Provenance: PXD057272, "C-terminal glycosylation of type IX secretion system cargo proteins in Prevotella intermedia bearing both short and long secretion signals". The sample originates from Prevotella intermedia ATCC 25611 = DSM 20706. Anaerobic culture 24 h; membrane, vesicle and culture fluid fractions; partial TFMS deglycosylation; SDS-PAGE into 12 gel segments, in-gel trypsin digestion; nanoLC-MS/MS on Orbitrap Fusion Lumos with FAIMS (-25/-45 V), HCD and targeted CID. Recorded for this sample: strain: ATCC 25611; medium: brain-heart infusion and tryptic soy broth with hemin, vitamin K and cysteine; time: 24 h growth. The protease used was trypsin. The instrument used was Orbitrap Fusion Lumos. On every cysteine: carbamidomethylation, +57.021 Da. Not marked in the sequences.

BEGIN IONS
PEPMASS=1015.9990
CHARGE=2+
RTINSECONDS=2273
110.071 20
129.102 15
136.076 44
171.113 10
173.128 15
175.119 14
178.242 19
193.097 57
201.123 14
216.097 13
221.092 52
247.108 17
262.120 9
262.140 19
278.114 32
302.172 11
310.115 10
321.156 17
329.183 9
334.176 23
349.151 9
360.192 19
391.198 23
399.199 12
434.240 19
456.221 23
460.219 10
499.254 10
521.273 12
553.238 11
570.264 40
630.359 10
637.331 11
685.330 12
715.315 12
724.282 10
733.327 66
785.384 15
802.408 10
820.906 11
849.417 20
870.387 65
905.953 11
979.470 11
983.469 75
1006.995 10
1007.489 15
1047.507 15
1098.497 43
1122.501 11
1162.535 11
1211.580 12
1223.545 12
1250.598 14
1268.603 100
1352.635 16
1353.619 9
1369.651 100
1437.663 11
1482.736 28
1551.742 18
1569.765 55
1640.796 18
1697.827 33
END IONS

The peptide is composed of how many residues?
The peptide has 19 residues.

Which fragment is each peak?
262.14: y2, 399.20: y3, 456.22: y4, 570.26: y5, 733.33: y6, 870.39: y7, 983.47: y8, 1098.50: y9, 1211.58: y10, 1268.60: y11, 1369.65: y12, 685.33: y12^2+, 1482.74: y13, 1569.77: y14, 785.38: y14^2+, 1640.80: y15, 820.91: y15^2+, 1697.83: y16, 849.42: y16^2+, 905.95: y17^2+, 221.09: b2, 334.18: b3, 391.20: b4, 129.10: y1-H2O, 553.24: y5-NH3, 715.32: y6-H2O, 1250.60: y11-H2O, 1352.64: y12-NH3, 802.41: b9-H2O, 193.10: a2, 1007.00: prec-H2O^2+, 1007.49: prec-NH3^2+, 171.11: internal-LG, 173.13: internal-SL-CO, 201.12: internal-SL, 216.10: internal-GAS, 278.11: internal-YN, 302.17: internal-SLT, 310.12: internal-GHD, 329.18: internal-LGAS, 110.07: H immonium, 136.08: Y immonium

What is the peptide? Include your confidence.
GYLGASLTGLDLHYNGHDK
Posterior probability: 0.99
Lower-ranked matches: none

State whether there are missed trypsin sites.
None present.

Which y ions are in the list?
y2, y3, y4, y5, y6, y7, y8, y9, y10, y11, y12, y13, y14, y15, y16 and y17.

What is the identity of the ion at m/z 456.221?
That's y4 at m/z 456.221, in other words the last 4 residues (GHDK), charge 1+.